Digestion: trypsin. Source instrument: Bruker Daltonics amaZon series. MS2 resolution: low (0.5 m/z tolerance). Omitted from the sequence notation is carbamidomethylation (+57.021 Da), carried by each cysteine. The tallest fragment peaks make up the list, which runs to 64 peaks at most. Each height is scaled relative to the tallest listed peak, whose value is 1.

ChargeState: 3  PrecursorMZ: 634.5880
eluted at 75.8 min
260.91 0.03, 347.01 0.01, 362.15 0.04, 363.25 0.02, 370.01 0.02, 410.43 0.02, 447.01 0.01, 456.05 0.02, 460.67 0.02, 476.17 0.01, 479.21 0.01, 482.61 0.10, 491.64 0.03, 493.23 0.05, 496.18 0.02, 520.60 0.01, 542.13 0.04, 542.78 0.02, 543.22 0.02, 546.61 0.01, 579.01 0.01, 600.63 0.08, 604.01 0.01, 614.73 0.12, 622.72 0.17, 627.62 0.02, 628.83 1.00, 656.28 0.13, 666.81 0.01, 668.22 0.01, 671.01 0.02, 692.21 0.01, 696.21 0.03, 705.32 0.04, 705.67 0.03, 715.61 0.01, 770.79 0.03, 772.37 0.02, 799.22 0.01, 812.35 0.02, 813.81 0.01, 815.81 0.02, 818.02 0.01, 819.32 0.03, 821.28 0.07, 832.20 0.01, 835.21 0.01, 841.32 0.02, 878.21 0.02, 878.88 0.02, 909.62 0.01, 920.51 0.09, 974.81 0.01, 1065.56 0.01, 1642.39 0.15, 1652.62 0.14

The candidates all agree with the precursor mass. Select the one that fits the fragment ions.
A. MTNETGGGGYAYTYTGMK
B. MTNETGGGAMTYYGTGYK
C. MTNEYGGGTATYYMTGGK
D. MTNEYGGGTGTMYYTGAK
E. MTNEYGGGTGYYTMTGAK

Candidate C. Matching b and y ions: 3 for A, 5 for B, 15 for C, 7 for D and 7 for E.

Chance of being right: 99%
Identified fragments: 362.15 -> y4; 493.23 -> y5; 656.28 -> y6; 819.32 -> y7; 410.43 -> y7^2; 920.51 -> y8; 460.67 -> y8^2; 696.21 -> b6; 491.64 -> b10^2; 542.13 -> b11^2; 770.79 -> b14^2; 821.28 -> b15^2; 1652.62 -> y16-NH3; 482.61 -> b10-H2O^2; 614.73 -> b12-H2O^2; 812.35 -> b15-H2O^2; 628.83 -> parent-H2O^3